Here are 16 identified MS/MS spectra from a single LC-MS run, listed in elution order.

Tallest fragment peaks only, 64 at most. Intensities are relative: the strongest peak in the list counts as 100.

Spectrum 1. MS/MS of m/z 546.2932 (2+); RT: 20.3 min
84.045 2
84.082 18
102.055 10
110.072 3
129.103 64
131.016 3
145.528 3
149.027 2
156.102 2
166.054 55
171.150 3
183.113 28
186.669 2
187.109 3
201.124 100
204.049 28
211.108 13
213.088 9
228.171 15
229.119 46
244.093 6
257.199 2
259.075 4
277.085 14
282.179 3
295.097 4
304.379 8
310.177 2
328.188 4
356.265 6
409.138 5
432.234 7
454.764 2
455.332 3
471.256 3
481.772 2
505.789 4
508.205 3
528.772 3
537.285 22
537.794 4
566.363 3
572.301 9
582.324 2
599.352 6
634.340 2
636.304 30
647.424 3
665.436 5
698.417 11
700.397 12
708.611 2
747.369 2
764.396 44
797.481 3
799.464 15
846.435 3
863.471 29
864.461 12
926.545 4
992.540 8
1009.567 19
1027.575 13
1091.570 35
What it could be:
- EVVKKVNEM[+15.9949] - 99%
Precursor error: +2.4 ppm | Intensity explained: 63% | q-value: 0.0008 | Organism: Homo sapiens
Matched peaks:
ion	m/z
a2	201.124
y1	166.054
b2	229.119
y6	764.396
y5	636.304
y7	863.471
precursor-H2O++	537.285
immonium K-NH3	84.082
y7-CH4SO	799.464
internal VK	228.171
y2-H2O	277.085
b2-H2O	211.108
y6-CH4SO	700.397
a1	102.055
y5-CH4SO	572.301
y7++	432.234
internal VKK	356.265
internal NE	244.093
b6-H2O	665.436
y3	409.138
b3	328.188
y2	295.097
b8	926.545
b7	797.481
internal KVNE	471.256
b5-H2O	566.363
internal VVKK	455.332
y7-NH3	846.435
y4	508.205
immonium E-H2O	84.045
y6-NH3	747.369
b3-H2O	310.177
b8-H2O++	454.764
y8++	481.772
internal KK	257.199

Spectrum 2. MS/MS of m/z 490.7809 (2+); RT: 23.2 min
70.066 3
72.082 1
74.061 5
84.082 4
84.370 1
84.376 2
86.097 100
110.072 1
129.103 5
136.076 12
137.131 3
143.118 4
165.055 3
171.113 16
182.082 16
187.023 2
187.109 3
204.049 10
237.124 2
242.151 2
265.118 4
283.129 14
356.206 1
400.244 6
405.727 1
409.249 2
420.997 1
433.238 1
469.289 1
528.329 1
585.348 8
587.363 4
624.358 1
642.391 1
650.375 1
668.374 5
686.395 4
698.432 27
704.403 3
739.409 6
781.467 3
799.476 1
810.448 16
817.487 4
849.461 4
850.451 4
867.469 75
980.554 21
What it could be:
- IGAARTKTY - 99%
Precursor error: +2.2 ppm | Intensity explained: 84% | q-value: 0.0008 | Organism: Homo sapiens
Matched peaks:
ion	m/z
immonium L/I	86.097
y8	867.469
b7	698.432
precursor	980.554
b2	171.113
y1	182.082
y7	810.448
y2	283.129
immonium Y	136.076
y6	739.409
b8++	400.244
y5	668.374
immonium T	74.061
y8-NH3	850.451
y2-H2O	265.118
y8-H2O	849.461
a2	143.118
immonium K-NH3	84.082
b8-H2O	781.467
b3	242.151
b5	469.289
internal GAAR	356.206
b8	799.476
y7++	405.727

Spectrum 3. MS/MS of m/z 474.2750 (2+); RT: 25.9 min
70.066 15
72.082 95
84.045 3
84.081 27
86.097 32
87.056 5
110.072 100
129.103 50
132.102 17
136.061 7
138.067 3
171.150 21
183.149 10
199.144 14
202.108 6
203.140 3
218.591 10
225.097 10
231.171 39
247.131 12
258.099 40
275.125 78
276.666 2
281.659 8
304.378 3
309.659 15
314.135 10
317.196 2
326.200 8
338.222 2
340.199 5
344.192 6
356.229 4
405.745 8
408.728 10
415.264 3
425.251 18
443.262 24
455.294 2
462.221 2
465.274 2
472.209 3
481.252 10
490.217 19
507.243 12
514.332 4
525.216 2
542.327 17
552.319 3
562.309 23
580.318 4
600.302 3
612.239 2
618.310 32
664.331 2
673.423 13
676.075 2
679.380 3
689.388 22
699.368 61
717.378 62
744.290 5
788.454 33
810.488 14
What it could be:
- HHSGAKVVL - 99%
Precursor error: +0.6 ppm | Intensity explained: 66% | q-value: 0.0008 | Organism: Homo sapiens
Matched peaks:
ion	m/z
immonium H	110.072
immonium V	72.082
b2	275.125
b7	717.378
b7-H2O	699.368
y2	231.171
immonium L/I	86.097
b6	618.310
immonium K-NH3	84.081
a7	689.388
internal VV-CO	171.150
b5	490.217
y1	132.102
b6++	309.659
y8	810.488
internal VV	199.144
y7	673.423
a2	247.131
internal HS	225.097
b8++	408.728
y8++	405.745
internal SGAK	344.192
internal GAKV	356.229
b6-H2O	600.302
b5-H2O	472.209
a5	462.221
precursor-H2O++	465.274

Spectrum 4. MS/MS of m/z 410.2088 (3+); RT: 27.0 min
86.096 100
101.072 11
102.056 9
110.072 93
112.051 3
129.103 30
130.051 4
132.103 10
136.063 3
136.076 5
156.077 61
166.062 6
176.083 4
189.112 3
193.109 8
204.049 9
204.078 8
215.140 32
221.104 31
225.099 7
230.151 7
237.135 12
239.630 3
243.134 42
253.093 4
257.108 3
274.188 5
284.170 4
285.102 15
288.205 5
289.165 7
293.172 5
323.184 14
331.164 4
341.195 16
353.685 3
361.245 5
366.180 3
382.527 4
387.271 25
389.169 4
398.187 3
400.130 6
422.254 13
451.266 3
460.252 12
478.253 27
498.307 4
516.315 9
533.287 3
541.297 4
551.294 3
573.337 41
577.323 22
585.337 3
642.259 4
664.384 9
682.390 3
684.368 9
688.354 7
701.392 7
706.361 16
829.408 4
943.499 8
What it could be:
- M[+15.9949]HDKQGEVRL - 99%
Precursor error: +1.3 ppm | Intensity explained: 45% | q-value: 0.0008 | Organism: Homo sapiens
Matched peaks:
ion	m/z
immonium L/I	86.096
immonium H	110.072
y5	573.337
b2-CH4SO	221.104
y3	387.271
b2	285.102
immonium Q	101.072
y1	132.103
y4	516.315
y6-NH3	684.368
immonium E	102.056
y6	701.392
b3	400.130
y2	288.205
y9++	541.297
y4-H2O	498.307
a2	257.108

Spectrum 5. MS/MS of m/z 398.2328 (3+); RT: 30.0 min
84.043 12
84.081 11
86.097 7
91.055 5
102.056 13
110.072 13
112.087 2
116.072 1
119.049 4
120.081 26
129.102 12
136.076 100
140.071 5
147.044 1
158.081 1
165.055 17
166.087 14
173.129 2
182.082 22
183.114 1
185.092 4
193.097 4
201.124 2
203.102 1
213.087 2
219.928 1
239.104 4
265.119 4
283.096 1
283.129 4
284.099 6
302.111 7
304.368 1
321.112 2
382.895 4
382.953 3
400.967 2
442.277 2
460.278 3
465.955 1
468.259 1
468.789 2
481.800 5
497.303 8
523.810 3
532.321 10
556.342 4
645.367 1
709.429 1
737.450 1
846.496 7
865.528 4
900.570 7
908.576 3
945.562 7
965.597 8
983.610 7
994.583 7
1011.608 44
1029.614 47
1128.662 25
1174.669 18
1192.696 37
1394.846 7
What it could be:
- ETVRIRKAGY - 99%
Precursor error: +3.5 ppm | Intensity explained: 46% | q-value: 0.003 | Organism: Homo sapiens
Matched peaks:
ion	m/z
immonium Y	136.076
b9	1011.608
y1	182.082
a1	102.056
immonium K-NH3	84.081
y9++	532.321
b9-H2O++	497.303
immonium L/I	86.097
y7-NH3	846.496
b9-NH3	994.583
y8-NH3	945.562
a9	983.610
y8++	481.800
y2	239.104
y9-NH3++	523.810
b8-H2O++	468.789
internal TV-CO	173.129
b2-H2O	213.087
b7++	442.277
internal TV	201.124
immonium R-NH3	112.087
b4-H2O	468.259
a2	203.102
internal TV-H2O	183.114
b6-H2O	737.450

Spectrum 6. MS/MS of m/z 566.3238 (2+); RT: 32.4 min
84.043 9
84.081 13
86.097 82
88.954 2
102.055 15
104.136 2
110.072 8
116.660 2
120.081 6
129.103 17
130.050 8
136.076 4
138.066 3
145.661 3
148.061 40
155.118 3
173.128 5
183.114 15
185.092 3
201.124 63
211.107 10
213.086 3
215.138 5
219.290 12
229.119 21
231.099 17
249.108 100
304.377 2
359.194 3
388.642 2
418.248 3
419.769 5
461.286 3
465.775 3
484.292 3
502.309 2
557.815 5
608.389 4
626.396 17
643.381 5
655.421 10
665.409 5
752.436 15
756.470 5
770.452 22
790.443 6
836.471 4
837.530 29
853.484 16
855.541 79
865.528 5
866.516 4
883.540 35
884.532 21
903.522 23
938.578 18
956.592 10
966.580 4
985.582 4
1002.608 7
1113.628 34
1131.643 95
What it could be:
- EVIRKGSITE - 99%
Precursor error: +3.1 ppm | Intensity explained: 73% | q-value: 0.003 | Organism: Homo sapiens
Matched peaks:
ion	m/z
y2	249.108
precursor	1131.643
immonium L/I	86.097
a8	855.541
a2	201.124
y1	148.061
b8	883.540
y8	903.522
b7	770.452
b2	229.119
y2-H2O	231.099
b5	626.396
b7-H2O	752.436
a1	102.055
immonium K-NH3	84.081
b2-H2O	211.107
immonium E-H2O	84.043
y1-H2O	130.050
y9	1002.608
y7	790.443
precursor-NH3++	557.815
b8-H2O	865.528
b6-H2O	665.409
internal IT	215.138
b9-H2O	966.580
y9-NH3	985.582
b8-NH3	866.516
b5-H2O	608.389
internal GSIT	359.194

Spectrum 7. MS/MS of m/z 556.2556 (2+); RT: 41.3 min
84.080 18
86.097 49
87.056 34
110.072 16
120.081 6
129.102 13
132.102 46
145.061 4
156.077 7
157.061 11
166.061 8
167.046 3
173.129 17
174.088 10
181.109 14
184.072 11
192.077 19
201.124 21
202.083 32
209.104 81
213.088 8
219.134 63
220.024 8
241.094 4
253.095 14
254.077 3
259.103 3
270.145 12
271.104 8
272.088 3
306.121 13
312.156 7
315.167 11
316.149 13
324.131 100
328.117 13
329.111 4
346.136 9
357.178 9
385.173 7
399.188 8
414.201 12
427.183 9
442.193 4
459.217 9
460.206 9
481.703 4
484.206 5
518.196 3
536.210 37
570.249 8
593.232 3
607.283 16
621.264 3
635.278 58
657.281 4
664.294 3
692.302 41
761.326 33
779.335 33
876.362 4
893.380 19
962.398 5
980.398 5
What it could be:
- AHDPDVGSNSL - 99%
Precursor error: +2.2 ppm | Intensity explained: 79% | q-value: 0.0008 | Organism: Homo sapiens
Matched peaks:
ion	m/z
b3	324.131
b2	209.104
y2	219.134
b6	635.278
immonium L/I	86.097
y1	132.102
b7	692.302
b5	536.210
immonium N	87.056
b8-H2O	761.326
b8	779.335
internal SN	202.083
y2-H2O	201.124
b9	893.380
a6	607.283
immonium H	110.072
internal HD	253.095
a2	181.109
b3-H2O	306.121
y3-NH3	316.149
y3-H2O	315.167
internal SN-H2O	184.072
internal SN-CO	174.088
internal GSNS	346.136
y5-NH3	460.206
y5-H2O	459.217
internal DPDV	427.183
internal DP	213.088
internal PDVGSN	570.249
internal PDV	312.156
b10-H2O	962.398
internal GSN-H2O	241.094
internal GS	145.061
b10-H2O++	481.703
internal GSN	259.103
b5-H2O	518.196

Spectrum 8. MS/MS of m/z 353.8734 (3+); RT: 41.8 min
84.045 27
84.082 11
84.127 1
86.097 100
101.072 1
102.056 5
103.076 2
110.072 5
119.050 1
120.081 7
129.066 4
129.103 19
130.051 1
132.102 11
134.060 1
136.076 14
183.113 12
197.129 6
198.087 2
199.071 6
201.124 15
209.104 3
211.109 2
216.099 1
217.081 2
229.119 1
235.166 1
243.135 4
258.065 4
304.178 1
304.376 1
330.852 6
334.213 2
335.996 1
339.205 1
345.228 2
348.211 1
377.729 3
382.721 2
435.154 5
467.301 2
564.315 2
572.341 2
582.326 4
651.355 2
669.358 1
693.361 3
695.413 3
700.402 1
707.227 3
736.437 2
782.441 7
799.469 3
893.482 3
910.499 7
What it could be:
- EVKKDLSQL - 90%
Precursor error: +1.1 ppm | Intensity explained: 60% | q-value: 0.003 | Organism: Homo sapiens
Matched peaks:
ion	m/z
immonium L/I	86.097
immonium E-H2O	84.045
a2	201.124
y1	132.102
immonium K-NH3	84.082
b7-H2O	782.441
b8-H2O	910.499
a1	102.056
b5-H2O	582.326
y2-NH3	243.135
b6-H2O	695.413
b2-H2O	211.109
internal SQ-H2O	198.087
b4-H2O	467.301
b3-H2O	339.205
internal SQ	216.099
b6-H2O++	348.211
immonium Q	101.072
b2	229.119

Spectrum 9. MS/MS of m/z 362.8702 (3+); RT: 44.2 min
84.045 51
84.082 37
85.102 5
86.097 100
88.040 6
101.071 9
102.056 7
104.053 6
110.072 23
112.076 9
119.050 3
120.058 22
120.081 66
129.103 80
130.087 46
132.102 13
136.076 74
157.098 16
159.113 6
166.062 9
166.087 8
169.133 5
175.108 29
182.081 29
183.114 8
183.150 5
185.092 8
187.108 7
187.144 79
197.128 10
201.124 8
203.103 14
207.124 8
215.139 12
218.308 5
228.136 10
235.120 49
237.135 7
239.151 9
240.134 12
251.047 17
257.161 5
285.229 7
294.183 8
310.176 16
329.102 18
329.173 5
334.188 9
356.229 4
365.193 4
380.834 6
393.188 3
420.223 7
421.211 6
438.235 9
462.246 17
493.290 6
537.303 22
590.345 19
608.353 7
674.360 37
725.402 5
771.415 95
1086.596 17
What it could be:
- TTLPHVQKY - 99%
Precursor error: +1.7 ppm | Intensity explained: 51% | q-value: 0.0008 | Organism: Homo sapiens
Matched peaks:
ion	m/z
immonium L/I	86.097
y6	771.415
immonium Y	136.076
immonium Q-NH3	84.045
y5	674.360
immonium K-NH3	84.082
y1	182.081
a2	175.108
immonium H	110.072
y4	537.303
internal PHVQK	590.345
precursor	1086.596
internal PHVQ	462.246
y2	310.176
b2	203.103
internal PHV	334.188
immonium Q	101.071
y3	438.235
b2-H2O	185.092
y3-H2O	420.223
y3-NH3	421.211
internal HVQK	493.290
y5-NH3++	329.173
internal HVQ	365.193
internal VQK	356.229

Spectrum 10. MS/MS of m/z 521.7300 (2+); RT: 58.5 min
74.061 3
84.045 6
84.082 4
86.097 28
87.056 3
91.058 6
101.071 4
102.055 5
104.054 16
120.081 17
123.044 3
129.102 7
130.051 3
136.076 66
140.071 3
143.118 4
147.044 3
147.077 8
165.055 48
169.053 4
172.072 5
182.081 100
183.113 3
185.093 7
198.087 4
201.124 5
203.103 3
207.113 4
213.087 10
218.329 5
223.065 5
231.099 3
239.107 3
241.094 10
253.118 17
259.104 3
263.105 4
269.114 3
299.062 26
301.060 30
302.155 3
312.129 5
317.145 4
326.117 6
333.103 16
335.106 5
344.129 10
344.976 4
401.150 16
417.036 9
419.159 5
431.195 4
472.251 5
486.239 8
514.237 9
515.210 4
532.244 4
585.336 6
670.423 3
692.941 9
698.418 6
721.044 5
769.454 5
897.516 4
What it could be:
- ETMGINGSAY - 99%
Precursor error: +1.7 ppm | Intensity explained: 51% | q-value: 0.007 | Organism: Homo sapiens
Matched peaks:
ion	m/z
y1	182.081
immonium Y	136.076
immonium L/I	86.097
y2	253.118
b4-H2O	401.150
immonium M	104.054
internal NGS-H2O	241.094
b3-H2O	344.129
b2-H2O	213.087
b5-H2O	514.237
immonium E-H2O	84.045
internal NG	172.072
b4	419.159
a1	102.055
b5	532.244
a2	203.103
b2	231.099
internal MGI	302.155
internal NGS	259.104
immonium T	74.061
immonium N	87.056

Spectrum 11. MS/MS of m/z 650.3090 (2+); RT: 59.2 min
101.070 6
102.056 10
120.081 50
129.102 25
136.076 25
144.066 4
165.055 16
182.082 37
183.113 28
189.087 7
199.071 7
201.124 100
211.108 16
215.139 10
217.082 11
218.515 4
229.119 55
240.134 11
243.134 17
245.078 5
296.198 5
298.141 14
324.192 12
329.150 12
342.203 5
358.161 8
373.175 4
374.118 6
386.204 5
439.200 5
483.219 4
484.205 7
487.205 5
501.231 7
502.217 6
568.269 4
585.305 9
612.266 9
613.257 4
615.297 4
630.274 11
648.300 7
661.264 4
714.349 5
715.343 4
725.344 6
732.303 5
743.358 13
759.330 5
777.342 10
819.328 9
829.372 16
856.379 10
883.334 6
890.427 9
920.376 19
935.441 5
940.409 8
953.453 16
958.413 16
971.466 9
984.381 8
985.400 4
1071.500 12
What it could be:
- EVIEDEKQFY - 99%
Precursor error: +0.3 ppm | Intensity explained: 64% | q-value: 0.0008 | Organism: Homo sapiens
Matched peaks:
ion	m/z
a2	201.124
b2	229.119
immonium F	120.081
y1	182.082
immonium Y	136.076
internal IE	243.134
y7	958.413
b2-H2O	211.108
y6	829.372
b8-H2O	953.453
b3-H2O	324.192
y2	329.150
y8	1071.500
internal ED-CO	217.082
internal IE-CO	215.139
a1	102.056
b8	971.466
y4	585.305
internal IED	358.161
y7-H2O	940.409
internal DEKQ	501.231
immonium Q	101.070
internal EDE	374.118
internal EDEK	502.217
y5	714.349
y3-H2O	439.200
internal EKQ	386.204
internal ED	245.078
internal IEDE	487.205
b3	342.203
internal DEK	373.175

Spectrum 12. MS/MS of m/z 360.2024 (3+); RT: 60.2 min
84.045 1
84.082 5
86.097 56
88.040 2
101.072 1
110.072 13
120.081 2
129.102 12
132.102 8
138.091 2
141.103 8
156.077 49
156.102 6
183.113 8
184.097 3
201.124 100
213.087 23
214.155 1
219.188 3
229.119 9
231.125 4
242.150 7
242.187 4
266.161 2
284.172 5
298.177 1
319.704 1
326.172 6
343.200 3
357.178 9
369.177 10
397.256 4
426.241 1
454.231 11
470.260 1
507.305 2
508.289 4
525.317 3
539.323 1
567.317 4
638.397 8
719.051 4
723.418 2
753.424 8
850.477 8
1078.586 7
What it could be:
- DLPDIQIKH - 99%
Precursor error: +3.2 ppm | Intensity explained: 82% | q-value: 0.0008 | Organism: Homo sapiens
Matched peaks:
ion	m/z
a2	201.124
immonium L/I	86.097
y1	156.077
internal PD	213.087
immonium H	110.072
internal PDIQ	454.231
b2	229.119
internal DIQ	357.178
y7	850.477
y6	753.424
y5	638.397
precursor	1078.586
internal IQ	242.150
b3	326.172
y2	284.172
immonium K-NH3	84.082
y3	397.256
internal IK	242.187
internal PDIQI	567.317
y4-NH3	508.289
y4	525.317
a1	88.040
y4-H2O	507.305
y2-H2O	266.161
immonium Q	101.072
internal DIQI	470.260
immonium Q-NH3	84.045
internal IQ-CO	214.155
y5++	319.704
a3	298.177

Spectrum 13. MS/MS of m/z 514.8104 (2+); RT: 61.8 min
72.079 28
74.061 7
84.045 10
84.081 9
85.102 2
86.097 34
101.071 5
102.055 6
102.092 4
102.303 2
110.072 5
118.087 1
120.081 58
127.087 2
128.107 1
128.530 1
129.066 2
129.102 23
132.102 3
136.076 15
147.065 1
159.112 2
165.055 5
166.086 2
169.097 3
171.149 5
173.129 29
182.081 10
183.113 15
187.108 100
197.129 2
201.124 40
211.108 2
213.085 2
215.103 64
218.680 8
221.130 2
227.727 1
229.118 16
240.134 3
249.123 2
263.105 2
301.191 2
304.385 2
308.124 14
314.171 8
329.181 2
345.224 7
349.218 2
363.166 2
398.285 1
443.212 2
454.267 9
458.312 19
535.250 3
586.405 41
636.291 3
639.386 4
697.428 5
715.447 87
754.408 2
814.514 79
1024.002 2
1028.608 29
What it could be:
- DVVEKIRGL - 99%
Precursor error: +3.5 ppm | Intensity explained: 69% | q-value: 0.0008 | Organism: Homo sapiens
Matched peaks:
ion	m/z
a2	187.108
y6	715.447
y7	814.514
b2	215.103
y5	586.405
internal VE-CO	201.124
immonium L/I	86.097
precursor	1028.608
immonium V	72.079
y4	458.312
internal VE	229.118
immonium E-H2O	84.045
immonium K-NH3	84.081
b3	314.171
y3	345.224
immonium E	102.055
y6-H2O	697.428
y1	132.102
internal VE-H2O	211.108
y6-H2O++	349.218
b4	443.212
internal KIR	398.285

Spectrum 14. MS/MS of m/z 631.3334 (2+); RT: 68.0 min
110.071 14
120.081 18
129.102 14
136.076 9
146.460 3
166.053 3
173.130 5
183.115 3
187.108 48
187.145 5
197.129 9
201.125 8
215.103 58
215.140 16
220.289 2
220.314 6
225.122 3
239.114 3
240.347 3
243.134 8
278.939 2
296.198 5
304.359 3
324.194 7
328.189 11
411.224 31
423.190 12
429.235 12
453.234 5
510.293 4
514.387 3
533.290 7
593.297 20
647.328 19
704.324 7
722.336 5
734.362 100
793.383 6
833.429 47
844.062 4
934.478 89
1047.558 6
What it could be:
- DVITVSNGGRIM - 99%
Precursor error: +2.1 ppm | Intensity explained: 74% | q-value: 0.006 | Organism: Homo sapiens
Matched peaks:
ion	m/z
y7	734.362
y9	934.478
b2	215.103
a2	187.108
y8	833.429
b4-H2O	411.224
y6	647.328
internal IT	215.140
b4	429.235
b3	328.189
internal IT-H2O	197.129
internal TV	201.125
y5	533.290
y10	1047.558
internal TV-CO	173.130
internal IT-CO	187.145
b5-H2O	510.293
internal TV-H2O	183.115

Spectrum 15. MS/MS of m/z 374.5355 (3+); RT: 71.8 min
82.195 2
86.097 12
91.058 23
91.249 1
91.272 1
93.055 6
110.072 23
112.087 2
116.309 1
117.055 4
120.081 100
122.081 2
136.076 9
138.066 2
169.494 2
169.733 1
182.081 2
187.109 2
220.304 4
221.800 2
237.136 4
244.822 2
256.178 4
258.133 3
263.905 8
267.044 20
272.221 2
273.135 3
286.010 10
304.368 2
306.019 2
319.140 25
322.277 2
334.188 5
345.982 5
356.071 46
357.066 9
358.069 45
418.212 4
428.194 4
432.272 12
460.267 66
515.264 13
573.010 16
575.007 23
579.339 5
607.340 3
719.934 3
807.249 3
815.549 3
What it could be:
- RVFGFPVHY - 99%
Precursor error: +2.6 ppm | Intensity explained: 50% | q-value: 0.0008 | Organism: Homo sapiens
Matched peaks:
ion	m/z
immonium F	120.081
b4	460.267
y2	319.140
immonium H	110.072
y4	515.264
a4	432.272
immonium Y	136.076
internal PVH	334.188
a5	579.339
y3	418.212
b2	256.178
internal VH	237.136
b5	607.340
y4++	258.133
immonium R-NH3	112.087
y1	182.081

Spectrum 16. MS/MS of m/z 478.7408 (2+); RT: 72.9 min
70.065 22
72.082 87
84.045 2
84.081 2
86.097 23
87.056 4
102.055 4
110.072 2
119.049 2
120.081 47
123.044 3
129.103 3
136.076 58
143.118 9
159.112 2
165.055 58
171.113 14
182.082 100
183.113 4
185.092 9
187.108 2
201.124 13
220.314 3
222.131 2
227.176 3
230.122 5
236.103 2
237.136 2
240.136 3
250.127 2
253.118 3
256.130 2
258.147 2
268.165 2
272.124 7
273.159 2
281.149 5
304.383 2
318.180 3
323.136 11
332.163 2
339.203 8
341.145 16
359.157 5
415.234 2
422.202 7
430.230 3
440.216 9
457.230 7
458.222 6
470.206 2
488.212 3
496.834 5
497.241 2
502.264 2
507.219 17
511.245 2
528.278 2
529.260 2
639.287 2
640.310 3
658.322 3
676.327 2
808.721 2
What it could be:
- VAFPSSSVY - 99%
Precursor error: +2.0 ppm | Intensity explained: 60% | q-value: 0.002 | Organism: Homo sapiens
Matched peaks:
ion	m/z
y1	182.082
immonium V	72.082
immonium Y	136.076
immonium F	120.081
immonium P	70.065
b2	171.113
internal PS	185.092
a2	143.118
internal PSS	272.124
internal PSSSV	458.222
internal PSSS	359.157
y2	281.149
b3	318.180
b7-H2O	658.322
b5	502.264
b7	676.327
internal SV	187.108
b4	415.234
y6	639.287
internal SV-CO	159.112

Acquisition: Derived from Homo sapiens. Experimental condition: extract: MHC class I immunoprecipitated peptides. The peptides were analyzed without enzymatic digestion. The spectra were recorded on orbitrap.